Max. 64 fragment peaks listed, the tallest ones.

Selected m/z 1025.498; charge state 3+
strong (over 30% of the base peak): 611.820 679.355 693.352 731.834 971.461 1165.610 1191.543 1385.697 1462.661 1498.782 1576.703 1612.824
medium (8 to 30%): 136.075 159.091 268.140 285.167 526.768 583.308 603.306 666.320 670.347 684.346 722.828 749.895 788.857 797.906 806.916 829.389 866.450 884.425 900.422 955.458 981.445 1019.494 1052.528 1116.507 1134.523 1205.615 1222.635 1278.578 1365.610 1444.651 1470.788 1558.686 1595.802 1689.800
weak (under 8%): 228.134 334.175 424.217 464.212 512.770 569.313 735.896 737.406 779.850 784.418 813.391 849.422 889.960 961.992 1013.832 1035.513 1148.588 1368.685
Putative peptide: QRPGQGLEWIGMIHPNSGSSNYNEKFK
Assignment confidence: weak
Next best: QRPGQGLEWIGNINPSNGNANYN(+0.98)EKFR, very weak; QRPGQGLEWIGNINPSNGNAN(+0.98)YNEKFR, very weak
Fragment ions (best match): 611.820 is b(11)++, 1165.610 is b(10), 866.450 is b(8), 1052.528 is b(9), 1222.635 is b(11), 526.768 is b(9)++, 136.075 is imm(Y), 285.167 is b(2), 583.308 is b(10)++, 1019.494 is prec-H2O+++, 159.091 is imm(W), 268.140 is b(2)-NH3, 603.306 is b(11)-NH3++, 1205.615 is b(11)-NH3, 1148.588 is b(10)-NH3, 737.406 is b(7), 849.422 is b(8)-NH3

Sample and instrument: Peptides were produced with trypsin as the protease. What were the spectra measured on? LTQ Orbitrap Elite.